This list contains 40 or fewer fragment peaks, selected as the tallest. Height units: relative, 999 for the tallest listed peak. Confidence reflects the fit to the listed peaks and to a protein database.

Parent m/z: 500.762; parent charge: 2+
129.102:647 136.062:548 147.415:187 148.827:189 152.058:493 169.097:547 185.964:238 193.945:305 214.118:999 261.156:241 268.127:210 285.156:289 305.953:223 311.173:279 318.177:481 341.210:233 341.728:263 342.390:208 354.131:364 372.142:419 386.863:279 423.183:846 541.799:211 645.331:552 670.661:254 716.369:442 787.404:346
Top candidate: VNAAGNGVGNK 99%
Chemical formula: C40H69N15O15
Cleavages seen: 5 of 10
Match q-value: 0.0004
Specificity: one end was not made by the enzyme
Stretches of unproven order: V1-N2, G5-V8, N10-K11
Peaks accounted for: 129.102 [y1-H2O], 214.118 [b2], 261.156 [y2], 268.127 [b3-NH3], 285.156 [b3], 318.177 [y3], 645.331 [y7], 716.369 [y8], 787.404 [y9]

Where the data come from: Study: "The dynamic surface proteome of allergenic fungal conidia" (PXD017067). Live conidia washed in ammonium bicarbonate, shaved with trypsin for 5 min, filtered and dried; secreted proteins purified by C4 SPE and digested. Nano-RSLC C18 reversed-phase, Q Exactive Plus/HF, positive mode, Top10 DDA with HCD. Experimental condition: strain: CEA10; material: resting conidia. The protein sample was treated with trypsin for digestion.